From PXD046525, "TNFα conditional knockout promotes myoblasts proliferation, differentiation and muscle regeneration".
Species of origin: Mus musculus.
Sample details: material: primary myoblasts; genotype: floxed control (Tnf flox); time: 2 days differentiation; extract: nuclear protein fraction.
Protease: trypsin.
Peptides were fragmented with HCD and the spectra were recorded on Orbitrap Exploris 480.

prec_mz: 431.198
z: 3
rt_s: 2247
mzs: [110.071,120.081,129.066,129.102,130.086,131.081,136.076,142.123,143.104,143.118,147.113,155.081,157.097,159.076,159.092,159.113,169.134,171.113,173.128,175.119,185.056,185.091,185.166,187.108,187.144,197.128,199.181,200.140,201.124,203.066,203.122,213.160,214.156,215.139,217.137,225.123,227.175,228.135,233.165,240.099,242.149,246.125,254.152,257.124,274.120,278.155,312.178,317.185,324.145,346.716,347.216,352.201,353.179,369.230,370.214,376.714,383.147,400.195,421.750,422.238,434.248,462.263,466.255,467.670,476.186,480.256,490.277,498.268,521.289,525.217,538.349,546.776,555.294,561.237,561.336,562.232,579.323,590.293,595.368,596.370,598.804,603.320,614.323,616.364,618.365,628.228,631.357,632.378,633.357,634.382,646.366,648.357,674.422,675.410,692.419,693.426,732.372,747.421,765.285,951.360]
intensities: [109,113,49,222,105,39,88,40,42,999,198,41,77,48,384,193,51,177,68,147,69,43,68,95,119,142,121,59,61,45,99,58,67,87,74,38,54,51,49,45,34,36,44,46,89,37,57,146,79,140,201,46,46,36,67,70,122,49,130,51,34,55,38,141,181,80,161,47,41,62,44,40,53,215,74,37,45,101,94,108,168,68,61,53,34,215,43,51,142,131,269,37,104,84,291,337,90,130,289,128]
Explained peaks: Imm-H 110.071 | y1-18 129.102 | y1-17 130.086 | a2 143.118 | y1 147.113 | Imm-W 159.092 | b2 171.113 | a3 200.140 | b3 228.135 | y2 278.155 | y7^2+ 383.147 | y8-17^2+ 467.670 | y8^2+ 476.186 | y5 525.217 | y10^2+ 561.237 | y6 628.228 | y7 765.285 | y8 951.360
Candidate peptides:
- AVGIWHCGSCMK [99%]
Modified residues: none | Elemental formula: C55H86N16O14S3 | Monoisotopic mass: 1290.5672 Da | Bonds covered: 8 of 11 | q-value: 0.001 | From protein: Large ribosomal subunit protein eL43 (Rpl37a, P61514) | Organism: Mus musculus | Precursor neutral mass: 1290.572 Da | Order taken from the database: A1-V2, G8-C10